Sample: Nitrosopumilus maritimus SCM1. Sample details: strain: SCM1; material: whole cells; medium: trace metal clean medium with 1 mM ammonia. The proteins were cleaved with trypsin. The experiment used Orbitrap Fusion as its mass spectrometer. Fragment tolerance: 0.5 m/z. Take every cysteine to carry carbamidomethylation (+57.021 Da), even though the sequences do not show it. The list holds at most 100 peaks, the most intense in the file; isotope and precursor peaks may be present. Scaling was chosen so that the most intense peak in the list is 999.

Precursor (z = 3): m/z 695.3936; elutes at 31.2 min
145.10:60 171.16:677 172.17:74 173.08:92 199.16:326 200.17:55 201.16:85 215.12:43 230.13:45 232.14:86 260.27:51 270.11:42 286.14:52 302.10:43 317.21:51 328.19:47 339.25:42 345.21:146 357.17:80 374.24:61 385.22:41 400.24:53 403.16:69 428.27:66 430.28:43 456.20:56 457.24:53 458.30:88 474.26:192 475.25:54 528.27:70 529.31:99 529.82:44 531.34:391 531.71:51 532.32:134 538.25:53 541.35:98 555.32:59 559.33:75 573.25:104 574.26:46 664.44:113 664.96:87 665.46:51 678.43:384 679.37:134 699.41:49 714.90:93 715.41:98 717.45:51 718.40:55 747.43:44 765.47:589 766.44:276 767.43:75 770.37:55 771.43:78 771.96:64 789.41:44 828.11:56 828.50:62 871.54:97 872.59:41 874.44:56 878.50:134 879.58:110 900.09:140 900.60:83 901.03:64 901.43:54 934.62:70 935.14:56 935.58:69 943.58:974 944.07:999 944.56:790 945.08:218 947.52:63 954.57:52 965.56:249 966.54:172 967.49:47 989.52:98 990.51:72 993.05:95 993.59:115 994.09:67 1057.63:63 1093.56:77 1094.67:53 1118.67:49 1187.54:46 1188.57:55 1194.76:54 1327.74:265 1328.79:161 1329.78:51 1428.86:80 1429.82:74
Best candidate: VVSGSLLTPIKDEASNVNLK, probability 99%
Molecular formula: C91H158N24O31
Monoisotopic mass: 2083.1525 Da
Precursor mass error: +3.1 ppm
Intensity explained: 30%
Backbone bonds with an ion: 13 of 19
Protein: LTD domain-containing protein (Nmar_0616, A9A383)
Position in protein: 985-1004
Species: Nitrosopumilus maritimus
Marked peaks:
260.27 y2
374.24 y3
874.44 y8
989.52 y9
559.33 y10 2+
1327.74 y12
664.44 y12 2+
1428.86 y13
714.90 y13 2+
771.43 y14 2+
828.11 y15 2+
871.54 y16 2+
900.09 y17 2+
943.58 y18 2+
993.05 y19 2+
199.16 b2
286.14 b3
430.28 b5
357.17 y3-NH3
171.16 a2
990.51 y9 M+1
1328.79 y12 M+1
1429.82 y13 M+1